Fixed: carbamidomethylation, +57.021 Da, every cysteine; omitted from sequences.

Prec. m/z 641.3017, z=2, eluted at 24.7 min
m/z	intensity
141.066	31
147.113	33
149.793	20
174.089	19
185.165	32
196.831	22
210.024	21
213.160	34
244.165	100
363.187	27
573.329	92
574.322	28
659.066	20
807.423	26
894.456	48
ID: ADNSSSFPLSEK (strong, 90%)
Modified residues: none
Formula: C54H84N14O22
Bond coverage: 5 of 11
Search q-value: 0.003
Residues the ladder does not order: A1-S4, S6-F7, P8-L9, S10-E11
Assigned peaks: y5 573.329 | y8 894.456 | y1 147.113 | y3 363.187 | y7 807.423

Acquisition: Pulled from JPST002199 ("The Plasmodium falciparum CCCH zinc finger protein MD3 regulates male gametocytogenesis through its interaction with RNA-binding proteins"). Sample conditions: organism: Plasmodium falciparum. Protease for the digest: trypsin. Peptide fragmentation: HCD.